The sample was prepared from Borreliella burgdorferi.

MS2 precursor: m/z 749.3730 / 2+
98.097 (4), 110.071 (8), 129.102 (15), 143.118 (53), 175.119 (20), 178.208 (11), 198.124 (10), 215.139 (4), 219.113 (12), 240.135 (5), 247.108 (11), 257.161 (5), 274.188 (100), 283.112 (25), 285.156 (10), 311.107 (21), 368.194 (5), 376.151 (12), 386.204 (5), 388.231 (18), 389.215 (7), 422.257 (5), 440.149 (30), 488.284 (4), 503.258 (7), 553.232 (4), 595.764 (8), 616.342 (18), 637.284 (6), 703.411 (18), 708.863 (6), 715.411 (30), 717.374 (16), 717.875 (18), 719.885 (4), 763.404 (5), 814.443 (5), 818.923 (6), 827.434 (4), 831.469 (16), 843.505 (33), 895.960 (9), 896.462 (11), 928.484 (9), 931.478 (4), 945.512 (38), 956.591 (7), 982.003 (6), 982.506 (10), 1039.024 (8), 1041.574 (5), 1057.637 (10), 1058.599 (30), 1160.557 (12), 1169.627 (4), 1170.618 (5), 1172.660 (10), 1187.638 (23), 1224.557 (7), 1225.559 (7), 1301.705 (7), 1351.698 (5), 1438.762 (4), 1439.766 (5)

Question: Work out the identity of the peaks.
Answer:
- y1 +R, 175.12
- y2 +V, 274.19
- y3 +D, 389.22
- y4 +V, 488.28
- y6 +SK, 703.41
- y7 +Q, 831.47
- y8 +N, 945.51
- y9 +L, 1058.60
- y10 +E, 1187.64
- b2 +M[Oxidation]Y, 311.11
- b3 +E, 440.15
- b4 +L, 553.23
- b10, 1224.56
- y2-NH3, 257.16
- y7-NH3, 814.44
- y8-NH3, 928.48
- y9-NH3, 1041.57
- y10-H2O, 1169.63
- y10-NH3, 1170.62
- b2-CH4SO, 247.11
- b3-CH4SO, 376.15
- b10-CH4SO, 1160.56
- a2, 283.11
- prec-CH4SO++, 717.37
- prec-CH4SO++ isotope, 717.88
- b10 isotope, 1225.56

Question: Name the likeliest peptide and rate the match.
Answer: M[Oxidation]YELNQSKVDVR
Confidence: 99%

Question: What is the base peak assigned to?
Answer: The peak at m/z 274.188 is the ion y2, which here means the last 2 residues (VR), charge 1+.

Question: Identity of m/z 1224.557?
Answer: m/z 1224.557 is labelled b10, which refers to the first 10 residues (MYELNQSKVD), charge 1+.

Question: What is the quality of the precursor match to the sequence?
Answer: The error is +1.4 ppm relative to the theoretical m/z of 749.3719.

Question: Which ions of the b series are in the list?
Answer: b2, b3, b4 and b10.